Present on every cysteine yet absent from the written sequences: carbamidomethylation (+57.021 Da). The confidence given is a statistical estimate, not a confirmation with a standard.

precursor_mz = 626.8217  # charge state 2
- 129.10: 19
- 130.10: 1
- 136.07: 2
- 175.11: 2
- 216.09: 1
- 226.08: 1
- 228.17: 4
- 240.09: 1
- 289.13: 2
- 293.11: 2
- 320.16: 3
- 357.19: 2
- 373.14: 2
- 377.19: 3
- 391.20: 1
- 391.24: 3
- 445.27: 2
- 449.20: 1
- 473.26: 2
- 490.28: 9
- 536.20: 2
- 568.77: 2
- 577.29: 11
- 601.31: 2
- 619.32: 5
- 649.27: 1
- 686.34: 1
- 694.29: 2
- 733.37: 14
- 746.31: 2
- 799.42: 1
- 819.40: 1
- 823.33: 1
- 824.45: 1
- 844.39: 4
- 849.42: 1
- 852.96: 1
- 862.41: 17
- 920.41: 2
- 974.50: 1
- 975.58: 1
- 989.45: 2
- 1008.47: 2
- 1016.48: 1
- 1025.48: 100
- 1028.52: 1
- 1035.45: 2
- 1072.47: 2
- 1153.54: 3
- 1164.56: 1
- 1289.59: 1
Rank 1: VKYENELAMR, 0.99
Modified residues: none; Molecular formula: C54H89N15O17S; Error: +0.6 ppm; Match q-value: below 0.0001; Protein match: IF rod domain-containing protein (LOC109047310, A0A8C2BDE3); Location: 166-175; Protein's organism: Cyprinus carpio; Neutral mass: 1251.629 Da; Order taken from the database: A8-R10
Peak annotations:
377.19	y_3
490.28	y_4
619.32	y_5
733.37	y_6
862.41	y_7
1025.48	y_8
577.29	y_9^2
228.17	b_2
391.24	b_3
289.13	y_2-17
473.26	y_4-17
601.31	y_5-18
844.39	y_7-18
568.77	y_9-17^2
293.11	YE internal
536.20	YENE internal
136.07	imm. Y

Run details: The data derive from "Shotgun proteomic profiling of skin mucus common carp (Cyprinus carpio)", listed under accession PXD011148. The sample originates from Cyprinus carpio. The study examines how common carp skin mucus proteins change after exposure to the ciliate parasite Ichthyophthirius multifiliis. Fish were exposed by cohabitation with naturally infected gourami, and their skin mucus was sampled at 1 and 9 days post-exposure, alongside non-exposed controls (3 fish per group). Conditions of this sample: material: skin mucus; treatment: Ichthyophthirius multifiliis exposure by cohabitation; time: 9 days post-exposure; group: exposed 9 days. Protein cleavage by trypsin. The mass spectrometer used for acquisition was TripleTOF 5600.